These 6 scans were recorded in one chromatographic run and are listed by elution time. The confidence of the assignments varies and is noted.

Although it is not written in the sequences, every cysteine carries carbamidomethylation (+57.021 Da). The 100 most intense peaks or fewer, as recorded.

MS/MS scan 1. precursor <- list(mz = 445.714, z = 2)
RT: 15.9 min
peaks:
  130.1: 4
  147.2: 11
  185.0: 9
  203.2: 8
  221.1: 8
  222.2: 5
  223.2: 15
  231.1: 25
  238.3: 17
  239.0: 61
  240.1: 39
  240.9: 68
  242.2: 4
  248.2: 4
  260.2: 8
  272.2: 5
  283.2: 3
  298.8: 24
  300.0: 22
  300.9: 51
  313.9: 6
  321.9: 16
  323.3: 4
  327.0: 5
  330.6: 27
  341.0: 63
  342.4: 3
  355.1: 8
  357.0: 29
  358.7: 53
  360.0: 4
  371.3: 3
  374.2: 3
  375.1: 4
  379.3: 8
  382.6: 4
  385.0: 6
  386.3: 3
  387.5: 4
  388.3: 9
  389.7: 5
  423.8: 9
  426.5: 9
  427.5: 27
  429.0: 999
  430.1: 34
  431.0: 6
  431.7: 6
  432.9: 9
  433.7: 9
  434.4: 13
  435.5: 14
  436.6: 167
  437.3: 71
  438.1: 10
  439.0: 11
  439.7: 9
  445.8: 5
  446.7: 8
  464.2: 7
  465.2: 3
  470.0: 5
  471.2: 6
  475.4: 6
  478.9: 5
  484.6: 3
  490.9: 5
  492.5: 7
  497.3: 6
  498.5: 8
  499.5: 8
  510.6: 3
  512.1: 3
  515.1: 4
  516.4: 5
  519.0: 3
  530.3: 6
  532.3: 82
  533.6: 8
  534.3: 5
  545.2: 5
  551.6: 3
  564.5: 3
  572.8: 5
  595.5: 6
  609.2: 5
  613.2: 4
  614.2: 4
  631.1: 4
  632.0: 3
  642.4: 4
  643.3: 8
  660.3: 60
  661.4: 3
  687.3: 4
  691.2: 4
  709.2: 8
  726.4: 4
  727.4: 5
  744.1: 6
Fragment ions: {"532.3": "y5+", "660.3": "y6+ +Q", "330.6": "y6++", "231.1": "b2+ +DD", "341.0": "b3-H2O+", "436.6": "p-H2O++", "661.4": "y6+ M+1"}
ID: DDQGNTIK
Confidence: very strong, 98%
Close rivals: -

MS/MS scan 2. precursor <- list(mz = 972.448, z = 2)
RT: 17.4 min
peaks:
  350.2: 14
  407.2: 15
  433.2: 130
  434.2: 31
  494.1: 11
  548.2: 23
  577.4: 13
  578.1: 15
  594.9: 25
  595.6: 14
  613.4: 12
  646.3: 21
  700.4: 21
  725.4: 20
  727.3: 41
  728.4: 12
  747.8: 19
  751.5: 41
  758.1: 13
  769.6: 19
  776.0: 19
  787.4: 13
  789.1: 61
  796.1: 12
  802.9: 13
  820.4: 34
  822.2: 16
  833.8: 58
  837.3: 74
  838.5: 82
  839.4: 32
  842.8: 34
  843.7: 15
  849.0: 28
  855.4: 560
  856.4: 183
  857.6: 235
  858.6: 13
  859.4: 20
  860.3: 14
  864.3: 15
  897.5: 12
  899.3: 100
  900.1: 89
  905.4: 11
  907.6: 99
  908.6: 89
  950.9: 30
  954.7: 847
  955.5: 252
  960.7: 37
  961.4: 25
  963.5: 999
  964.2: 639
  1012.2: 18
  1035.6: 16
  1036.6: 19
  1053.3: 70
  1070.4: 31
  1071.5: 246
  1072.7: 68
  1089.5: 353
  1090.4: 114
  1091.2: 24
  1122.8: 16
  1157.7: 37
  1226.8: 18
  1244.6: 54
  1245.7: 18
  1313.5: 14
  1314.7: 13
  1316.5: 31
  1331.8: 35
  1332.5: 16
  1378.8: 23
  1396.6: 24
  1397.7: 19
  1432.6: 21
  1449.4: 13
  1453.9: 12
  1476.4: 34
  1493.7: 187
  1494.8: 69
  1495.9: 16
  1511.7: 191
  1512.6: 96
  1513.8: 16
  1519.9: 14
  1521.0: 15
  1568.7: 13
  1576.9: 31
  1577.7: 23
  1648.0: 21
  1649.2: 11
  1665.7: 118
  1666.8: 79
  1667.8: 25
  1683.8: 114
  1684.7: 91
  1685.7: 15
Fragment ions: {"433.2": "y4+", "548.2": "y5+ +D", "855.4": "y8+ +PPL", "1070.4": "y10+ +SK", "1157.7": "y11+ +S", "1244.6": "y12+ +S", "1331.8": "y13+ +S", "1432.6": "y14+ +T", "1576.9": "y16+ +GS", "789.1": "y16++", "857.6": "y17++ +H", "700.4": "b7+", "961.4": "b10+ +SSS", "1089.5": "b11+ +K", "1396.6": "b14+ +PPL", "1511.7": "b15+ +D", "1683.8": "b17+ +GN(+0.98)", "837.3": "y8-H2O+", "838.5": "y8-NH3+", "1071.5": "b11-H2O+", "1493.7": "b15-H2O+", "1665.7": "b17-H2O+", "963.5": "p-H2O++", "434.2": "y4+ M+1", "839.4": "y8-NH3+ M+1", "856.4": "y8+ M+1", "1072.7": "b11-H2O+ M+1", "1090.4": "b11+ M+1", "1245.7": "y12+ M+1", "1397.7": "b14+ M+1", "1512.6": "b15+ M+1", "1577.7": "y16+ M+1", "1684.7": "b17+ M+1"}
ID: ETHGSTSSSSKPPLDGN(+0.98)NK
Confidence: strong, 95%
Close rivals: ETHGSTSSSSKPPLDGNN(+0.98)K [very weak, 5%]
Same sequence; the site is what is uncertain.

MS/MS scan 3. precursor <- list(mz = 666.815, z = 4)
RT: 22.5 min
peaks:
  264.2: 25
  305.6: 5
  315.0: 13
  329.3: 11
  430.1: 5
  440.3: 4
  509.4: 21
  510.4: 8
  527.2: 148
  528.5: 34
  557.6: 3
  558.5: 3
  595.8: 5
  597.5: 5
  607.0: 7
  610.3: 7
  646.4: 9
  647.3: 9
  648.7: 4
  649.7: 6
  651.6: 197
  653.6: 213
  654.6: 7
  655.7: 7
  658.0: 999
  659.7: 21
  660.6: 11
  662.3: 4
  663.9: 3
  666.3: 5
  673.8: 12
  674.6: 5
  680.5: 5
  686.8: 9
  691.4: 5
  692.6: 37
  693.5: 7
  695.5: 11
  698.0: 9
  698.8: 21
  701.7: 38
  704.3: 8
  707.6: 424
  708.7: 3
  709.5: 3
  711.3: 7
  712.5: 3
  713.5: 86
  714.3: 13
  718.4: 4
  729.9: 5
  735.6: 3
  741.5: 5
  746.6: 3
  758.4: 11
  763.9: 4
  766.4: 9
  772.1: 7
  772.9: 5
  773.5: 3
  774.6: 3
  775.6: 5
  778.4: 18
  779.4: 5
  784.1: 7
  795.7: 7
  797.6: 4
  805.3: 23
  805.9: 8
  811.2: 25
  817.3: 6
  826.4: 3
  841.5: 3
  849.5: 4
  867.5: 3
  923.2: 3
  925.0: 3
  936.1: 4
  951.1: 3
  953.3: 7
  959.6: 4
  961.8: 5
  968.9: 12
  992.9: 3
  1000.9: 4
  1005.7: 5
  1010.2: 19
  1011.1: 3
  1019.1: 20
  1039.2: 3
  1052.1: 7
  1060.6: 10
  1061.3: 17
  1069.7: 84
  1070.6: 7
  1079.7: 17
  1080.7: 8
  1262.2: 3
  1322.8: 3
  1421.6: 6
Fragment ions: {"527.2": "y5+", "264.2": "y5++", "1019.1": "b19++", "1069.7": "b20++ +T", "509.4": "y5-H2O+", "653.6": "b12-NH3++", "510.4": "y5-H2O+ M+1"}
ID: SQVQESVSNDTM(+15.99)VKPDSSTTPTPGR
Confidence: moderate, 75%
Close rivals: SQVQESVSNDTMVKP(+15.99)DSSTTPTPGR [very weak, 15%]
Same sequence; the site is what is uncertain.

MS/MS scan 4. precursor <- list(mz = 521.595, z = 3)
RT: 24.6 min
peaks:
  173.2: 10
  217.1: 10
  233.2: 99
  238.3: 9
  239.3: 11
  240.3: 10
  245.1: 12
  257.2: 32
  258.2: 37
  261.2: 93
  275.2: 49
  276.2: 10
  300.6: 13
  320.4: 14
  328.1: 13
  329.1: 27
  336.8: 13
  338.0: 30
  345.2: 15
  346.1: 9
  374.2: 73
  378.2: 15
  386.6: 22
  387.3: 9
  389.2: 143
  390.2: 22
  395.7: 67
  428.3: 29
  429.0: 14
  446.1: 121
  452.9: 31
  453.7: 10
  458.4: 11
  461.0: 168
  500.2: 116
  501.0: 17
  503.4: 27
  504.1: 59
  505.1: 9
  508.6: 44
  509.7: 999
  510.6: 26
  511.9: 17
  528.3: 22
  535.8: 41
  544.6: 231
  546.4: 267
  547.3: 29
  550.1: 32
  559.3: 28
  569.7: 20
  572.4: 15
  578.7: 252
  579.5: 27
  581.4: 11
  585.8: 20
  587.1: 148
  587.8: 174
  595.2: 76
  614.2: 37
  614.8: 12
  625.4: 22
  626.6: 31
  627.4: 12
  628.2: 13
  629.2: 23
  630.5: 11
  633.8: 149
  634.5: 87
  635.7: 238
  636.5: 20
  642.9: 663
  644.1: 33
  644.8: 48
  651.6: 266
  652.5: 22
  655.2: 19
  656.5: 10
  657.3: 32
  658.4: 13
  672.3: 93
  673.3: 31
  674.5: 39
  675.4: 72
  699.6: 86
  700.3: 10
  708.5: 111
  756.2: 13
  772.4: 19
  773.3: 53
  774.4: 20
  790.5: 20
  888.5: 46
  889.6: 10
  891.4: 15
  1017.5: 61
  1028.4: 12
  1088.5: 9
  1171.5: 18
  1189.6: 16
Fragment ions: {"275.2": "y2+ +QK", "374.2": "y3+ +V", "546.4": "y5+ +AT", "675.4": "y6+ +Q(+0.98)", "790.5": "y7+ +D", "395.7": "y7++", "559.3": "y10++ +PET", "587.8": "y11++ +G", "651.6": "y12++ +Q", "708.5": "y13++ +L", "261.2": "b2+ +FL", "389.2": "b3+ +Q", "672.3": "b6+ +GPE", "773.3": "b7+ +T", "888.5": "b8+ +D", "1017.5": "b9+ +Q(+0.98)", "509.7": "b9++", "544.6": "b10++ +A", "595.2": "b11++ +T", "644.8": "b12++ +V", "257.2": "y2-H2O+", "258.2": "y2-NH3+", "528.3": "y5-H2O+", "657.3": "y6-H2O+", "642.9": "y12-H2O++", "428.3": "b4-H2O+", "500.2": "b9-H2O++", "535.8": "b10-H2O++", "233.2": "a2+", "446.1": "y8++ or b4+", "390.2": "b3+ M+1", "547.3": "y5+ M+1", "658.4": "y6-H2O+ M+1", "673.3": "b6+ M+1", "774.4": "b7+ M+1", "889.6": "b8+ M+1"}
ID: FLQGPETDQ(+0.98)ATVQK
Confidence: very strong, 98%
Close rivals: -

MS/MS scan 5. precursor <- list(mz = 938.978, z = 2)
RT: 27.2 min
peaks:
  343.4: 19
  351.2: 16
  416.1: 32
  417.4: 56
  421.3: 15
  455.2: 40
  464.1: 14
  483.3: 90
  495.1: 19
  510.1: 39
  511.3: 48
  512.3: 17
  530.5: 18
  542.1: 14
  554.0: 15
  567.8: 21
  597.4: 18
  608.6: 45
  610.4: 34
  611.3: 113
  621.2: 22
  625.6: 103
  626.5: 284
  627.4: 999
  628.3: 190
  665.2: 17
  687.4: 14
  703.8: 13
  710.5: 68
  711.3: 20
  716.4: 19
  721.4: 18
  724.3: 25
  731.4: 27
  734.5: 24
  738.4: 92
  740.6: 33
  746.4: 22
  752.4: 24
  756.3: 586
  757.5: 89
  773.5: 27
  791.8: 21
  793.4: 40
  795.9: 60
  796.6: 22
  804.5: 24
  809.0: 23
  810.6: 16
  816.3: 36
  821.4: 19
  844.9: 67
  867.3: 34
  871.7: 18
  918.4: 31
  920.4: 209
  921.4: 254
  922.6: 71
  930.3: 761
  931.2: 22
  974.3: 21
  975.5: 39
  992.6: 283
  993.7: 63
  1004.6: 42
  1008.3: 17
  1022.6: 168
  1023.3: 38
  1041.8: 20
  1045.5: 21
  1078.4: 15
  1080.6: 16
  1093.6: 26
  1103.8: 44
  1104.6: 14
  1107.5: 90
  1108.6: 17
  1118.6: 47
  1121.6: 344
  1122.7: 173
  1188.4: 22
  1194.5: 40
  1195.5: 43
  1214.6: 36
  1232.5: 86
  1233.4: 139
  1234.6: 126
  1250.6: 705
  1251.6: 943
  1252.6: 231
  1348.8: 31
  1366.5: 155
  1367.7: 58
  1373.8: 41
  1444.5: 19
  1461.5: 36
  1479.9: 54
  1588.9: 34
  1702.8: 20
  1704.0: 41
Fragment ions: {"417.4": "y3+ +QNR", "627.4": "y5+ +PL", "756.3": "y6+ +E", "992.6": "y8+ +HV", "1107.5": "y9+ +D", "1194.5": "y10+ +S", "1251.6": "y11+ +G", "1366.5": "y12+ +D", "1479.9": "y13+ +L", "804.5": "y14++ +Q", "511.3": "b5+", "1022.6": "b10+", "1121.6": "b11+ +V", "1250.6": "b12+ +E", "1588.9": "b15+ +PLQ", "610.4": "y5-NH3+", "738.4": "y6-H2O+", "975.5": "y8-NH3+", "1348.8": "y12-H2O+", "752.4": "b8-H2O+", "867.3": "b9-H2O+", "1004.6": "b10-H2O+", "1232.5": "b12-H2O+", "483.3": "a5+", "1093.6": "a11+", "626.5": "b6+ or y11++", "1233.4": "b12-NH3+ or y11-H2O+", "930.3": "p-H2O++", "628.3": "y5+ M+1", "993.7": "y8+ M+1", "1108.6": "y9+ M+1", "1122.7": "b11+ M+1", "1252.6": "y11+ M+1", "1367.7": "y12+ M+1"}
ID: IGVQLDGSDHVEPLQNR
Confidence: very strong, 99%
Close rivals: -

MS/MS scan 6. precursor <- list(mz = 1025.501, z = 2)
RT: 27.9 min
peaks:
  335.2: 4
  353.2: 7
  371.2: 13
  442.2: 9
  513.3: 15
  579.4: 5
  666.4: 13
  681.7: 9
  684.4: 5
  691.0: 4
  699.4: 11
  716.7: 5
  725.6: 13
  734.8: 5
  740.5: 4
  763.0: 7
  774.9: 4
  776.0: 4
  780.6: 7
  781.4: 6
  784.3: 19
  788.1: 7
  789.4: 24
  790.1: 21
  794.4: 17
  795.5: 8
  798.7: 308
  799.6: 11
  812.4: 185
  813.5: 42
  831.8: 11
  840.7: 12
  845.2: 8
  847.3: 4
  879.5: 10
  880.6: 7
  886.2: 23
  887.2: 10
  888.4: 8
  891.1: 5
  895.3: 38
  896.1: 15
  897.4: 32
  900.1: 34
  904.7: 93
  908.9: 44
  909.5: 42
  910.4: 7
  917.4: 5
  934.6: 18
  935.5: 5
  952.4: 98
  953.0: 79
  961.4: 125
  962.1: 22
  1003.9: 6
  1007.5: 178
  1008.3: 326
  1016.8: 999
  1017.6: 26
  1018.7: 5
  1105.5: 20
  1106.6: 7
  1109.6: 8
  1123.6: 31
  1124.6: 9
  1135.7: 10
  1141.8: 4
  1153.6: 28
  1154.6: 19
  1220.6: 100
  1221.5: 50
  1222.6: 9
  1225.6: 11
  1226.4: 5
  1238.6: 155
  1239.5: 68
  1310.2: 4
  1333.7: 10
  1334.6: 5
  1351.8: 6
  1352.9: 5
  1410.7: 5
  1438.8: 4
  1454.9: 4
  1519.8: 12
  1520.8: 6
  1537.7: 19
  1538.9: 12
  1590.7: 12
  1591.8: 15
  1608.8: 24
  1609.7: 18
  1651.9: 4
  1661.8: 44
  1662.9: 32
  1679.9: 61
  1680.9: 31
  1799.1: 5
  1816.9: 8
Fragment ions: {"812.4": "y7+", "1153.6": "y10+ +PED", "798.7": "y14++", "904.7": "y16++ +PD", "961.4": "y17++ +L", "897.4": "b8+", "1123.6": "b10+ +PE", "1238.6": "b11+ +D", "1608.8": "b14+ +LWA", "1679.9": "b15+ +A", "908.9": "b16++ +H", "909.5": "y8-H2O+", "789.4": "y14-H2O++", "1105.5": "b10-H2O+", "1220.6": "b11-H2O+", "1661.8": "b15-H2O+", "952.4": "b17++ or y17-H2O++", "1016.8": "p-H2O++", "813.5": "y7+ M+1", "1106.6": "b10-H2O+ M+1", "1124.6": "b10+ M+1", "1154.6": "y10+ M+1", "1239.5": "b11+ M+1", "1609.7": "b14+ M+1", "1680.9": "b15+ M+1"}
ID: ELPDANTRPEDLWAAHSK
Confidence: very strong, 99%
Close rivals: -

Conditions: The sample originates from Arabidopsis thaliana. Experimental condition: material: recombinant phototropin2 protein. The digesting enzyme was trypsin. Instrument used: LTQ Orbitrap. Fragmentation used: CID. Low-resolution MS/MS; allow 0.5 m/z on fragment masses.